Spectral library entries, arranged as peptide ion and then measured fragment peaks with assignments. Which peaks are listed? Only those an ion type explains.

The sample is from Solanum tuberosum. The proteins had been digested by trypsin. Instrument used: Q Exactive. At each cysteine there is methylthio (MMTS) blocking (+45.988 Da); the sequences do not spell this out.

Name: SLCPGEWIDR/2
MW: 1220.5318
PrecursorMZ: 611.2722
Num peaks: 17
102.056 32 E immonium
112.088 22 R-NH3 immonium
159.089 62 W immonium
173.129 999 a2
175.119 315 y1
201.124 621 b2
290.146 48 y2
433.122 21 int(CPGE)
436.717 198 y7²⁺
470.206 44 int(PGEW)
511.215 22 y8²⁺
589.309 198 y4
718.350 74 y5
775.373 280 y6
855.404 28 y7-NH3
872.426 571 y7
1021.422 204 y8
Probability correct: 99%

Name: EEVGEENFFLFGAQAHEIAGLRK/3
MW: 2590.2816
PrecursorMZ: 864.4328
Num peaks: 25
102.056 288 a1
110.073 145 H immonium
120.082 539 F immonium
157.098 178 int(VG)
231.098 525 a2
259.094 999 b2
295.146 97 int(FF)
391.161 103 int(ENF)
397.173 168 b4-H2O
409.186 154 int(NFF)
625.852 261 y12²⁺
657.438 162 y6
699.385 382 y13²⁺
755.929 305 y14²⁺
786.478 171 y7
829.462 338 y15²⁺
902.997 142 y16²⁺
923.543 211 y8
960.018 138 y17²⁺
994.580 171 y9
1024.541 119 y18²⁺
1117.571 197 y20²⁺
1122.633 126 y10
1250.697 242 y12
1397.766 168 y13
Probability correct: 99%

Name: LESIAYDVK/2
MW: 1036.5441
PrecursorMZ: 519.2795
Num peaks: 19
102.056 251 E immonium
129.102 568 y1-H2O
136.077 167 Y immonium
215.139 999 a2
243.135 442 b2
246.182 467 y2
272.161 179 int(SIA)
312.155 186 b3-H2O
330.165 107 b3
350.135 378 int(AYD)
361.209 193 y3
449.204 43 int(AYDV)
463.220 43 int(IAYD)
524.272 196 y4
595.308 337 y5
708.393 80 y6
795.424 454 y7
906.457 55 y8-H2O
924.465 112 y8
Probability correct: 99%

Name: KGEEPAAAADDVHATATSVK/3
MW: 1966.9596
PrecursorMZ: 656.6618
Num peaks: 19
110.073 999 H immonium
129.102 946 y1-H2O
147.112 541 y1
240.134 247 int(PAA)
246.178 174 y2
407.723 257 y8²⁺
444.212 144 b4
457.259 104 y9²⁺
541.268 162 b5
606.347 167 y6
646.296 124 b13²⁺
677.383 346 y7
681.823 119 b14²⁺
683.338 160 b7
754.373 140 b8
762.887 134 y16²⁺
814.432 243 y8
1055.466 241 b11
1154.533 168 b12
Probability correct: 99%